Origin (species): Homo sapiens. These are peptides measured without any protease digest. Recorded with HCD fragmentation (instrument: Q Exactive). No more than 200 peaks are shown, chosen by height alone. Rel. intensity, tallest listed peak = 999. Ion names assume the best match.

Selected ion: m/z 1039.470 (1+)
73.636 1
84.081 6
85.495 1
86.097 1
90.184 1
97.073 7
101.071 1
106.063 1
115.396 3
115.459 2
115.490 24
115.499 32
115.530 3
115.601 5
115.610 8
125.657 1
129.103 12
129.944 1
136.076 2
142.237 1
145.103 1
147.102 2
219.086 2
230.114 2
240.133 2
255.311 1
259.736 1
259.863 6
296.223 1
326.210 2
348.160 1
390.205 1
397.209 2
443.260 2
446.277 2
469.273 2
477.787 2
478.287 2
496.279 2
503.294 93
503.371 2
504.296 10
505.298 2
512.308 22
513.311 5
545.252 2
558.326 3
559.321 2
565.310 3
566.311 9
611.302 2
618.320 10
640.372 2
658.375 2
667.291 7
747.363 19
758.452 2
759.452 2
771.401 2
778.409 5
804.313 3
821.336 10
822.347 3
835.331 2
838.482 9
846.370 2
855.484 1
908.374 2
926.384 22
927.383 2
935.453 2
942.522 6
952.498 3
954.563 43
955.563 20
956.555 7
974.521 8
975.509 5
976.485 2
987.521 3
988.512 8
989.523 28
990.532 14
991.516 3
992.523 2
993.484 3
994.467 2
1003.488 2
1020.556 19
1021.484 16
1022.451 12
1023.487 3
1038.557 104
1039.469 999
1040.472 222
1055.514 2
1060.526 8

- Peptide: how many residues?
  9 residues in total.

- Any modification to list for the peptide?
  The answer is no.

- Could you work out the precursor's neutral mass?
  Applying (m/z − 1.00728) × 1 yields 1038.463 Da.

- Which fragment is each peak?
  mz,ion
446.277,y_4
503.294,y_5 +G
618.320,y_6 +D
747.363,y_7 +E
821.336,b_7
908.374,b_8 +S
804.313,b_7-NH3
1022.451,parent-NH3
1039.469,parent
86.097,imm L/I
136.076,imm Y
504.296,y_5 iso1
505.298,y_5 iso2
822.347,b_7 iso1
1040.472,parent iso1

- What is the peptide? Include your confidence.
  - YEEDGARSI, 99%

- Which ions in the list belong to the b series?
  b7 and b8.